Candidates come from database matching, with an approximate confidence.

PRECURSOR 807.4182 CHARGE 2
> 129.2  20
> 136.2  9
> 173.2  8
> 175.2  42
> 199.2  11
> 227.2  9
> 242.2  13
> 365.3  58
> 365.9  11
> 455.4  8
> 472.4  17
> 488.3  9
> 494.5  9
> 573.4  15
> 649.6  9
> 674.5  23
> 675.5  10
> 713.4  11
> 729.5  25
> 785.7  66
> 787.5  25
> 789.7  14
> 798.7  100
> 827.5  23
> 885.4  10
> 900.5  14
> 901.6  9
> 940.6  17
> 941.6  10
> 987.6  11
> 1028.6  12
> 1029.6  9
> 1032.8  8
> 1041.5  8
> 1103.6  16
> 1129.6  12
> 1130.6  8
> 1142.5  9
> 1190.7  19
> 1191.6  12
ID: ATSFSYLDRTPSLR (90%)
Mods: none
Molecular formula: C71H112N20O23
Theoretical neutral mass: 1612.8209 Da
Backbone bonds with an ion: 5 of 13
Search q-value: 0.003
Organism: Mus musculus
Observed mass: 1612.822 Da
Order not shown by the fragments: A1-T2, S3-D8, P11-L13
Assignments: Imm-Y (136.2) | b2 (173.2) | y1 (175.2) | b3-H2O (242.2) | y4-NH3 (455.4) | y4 (472.4) | y5 (573.4) | y6 (729.5) | precursor-H2O 2+ (798.7) | y7-NH3 (827.5) | b8 (885.4) | y8-NH3 (940.6) | y8-NH3 M+1 (941.6) | b9 (1041.5) | y9-NH3 (1103.6) | b10 (1142.5) | y10-NH3 (1190.7) | y10-NH3 M+1 (1191.6)

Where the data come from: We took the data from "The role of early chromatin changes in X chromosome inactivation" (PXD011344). The sample derives from Mus musculus. Recorded for this sample: strain: TX1072 female embryonic stem cell line or derived clone; material: embryonic stem cell nuclear extract; extract: anti-FLAG immunoprecipitation, on-bead digest. Peptides were produced with trypsin as the protease. Mass spectrometer: Orbitrap Fusion. Fragmentation method: HCD. Fragments were measured at unit resolution, so match them within 0.5 m/z.